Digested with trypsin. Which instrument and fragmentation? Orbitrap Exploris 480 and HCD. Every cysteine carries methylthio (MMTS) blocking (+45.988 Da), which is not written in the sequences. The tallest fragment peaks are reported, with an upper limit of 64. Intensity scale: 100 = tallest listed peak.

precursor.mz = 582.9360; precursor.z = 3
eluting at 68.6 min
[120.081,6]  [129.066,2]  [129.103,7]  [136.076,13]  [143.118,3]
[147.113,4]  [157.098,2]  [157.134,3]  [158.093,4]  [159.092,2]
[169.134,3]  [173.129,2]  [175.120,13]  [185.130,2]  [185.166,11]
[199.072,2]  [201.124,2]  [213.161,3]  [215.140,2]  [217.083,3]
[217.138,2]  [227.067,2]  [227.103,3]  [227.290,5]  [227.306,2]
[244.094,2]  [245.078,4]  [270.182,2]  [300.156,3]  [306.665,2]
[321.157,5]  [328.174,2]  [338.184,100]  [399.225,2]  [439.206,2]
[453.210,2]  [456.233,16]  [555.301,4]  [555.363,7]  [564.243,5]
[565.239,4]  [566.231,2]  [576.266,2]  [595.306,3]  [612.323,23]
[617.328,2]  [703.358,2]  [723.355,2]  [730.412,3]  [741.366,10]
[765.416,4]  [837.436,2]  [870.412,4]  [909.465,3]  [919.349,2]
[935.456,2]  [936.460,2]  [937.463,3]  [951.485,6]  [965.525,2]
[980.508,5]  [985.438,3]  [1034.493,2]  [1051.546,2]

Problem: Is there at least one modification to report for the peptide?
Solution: Yes. Present: oxidation on H14.

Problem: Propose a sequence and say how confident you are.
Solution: {"VGIEFSEDEEGVQH(+15.99)R": "90%"}

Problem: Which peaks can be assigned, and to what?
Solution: {"y5": 612.323, "y3": 456.233, "y1": 175.120, "y6": 741.366, "a2": 129.103, "imm(F)": 120.081, "y4": 555.301, "y7": 870.412, "y1-NH3": 158.093, "y8": 985.438, "GIE internal": 300.156, "y6-H2O": 723.355, "b4": 399.225, "y3-NH3": 439.206, "b2": 157.098, "y2": 328.174, "b3": 270.182, "y5++": 306.665}

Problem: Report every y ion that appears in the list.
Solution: y1, y2, y3, y4, y5, y6, y7 and y8.

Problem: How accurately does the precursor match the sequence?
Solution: From the calculated m/z, 582.9358, an error of +0.3 ppm follows.

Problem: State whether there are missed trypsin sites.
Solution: No missed cleavages.

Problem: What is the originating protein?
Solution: Methylcrotonoyl-CoA carboxylase subunit alpha, mitochondrial (MCCA, Q42523), residues 640 to 654; the same sequence is also encoded elsewhere (other genes: 2).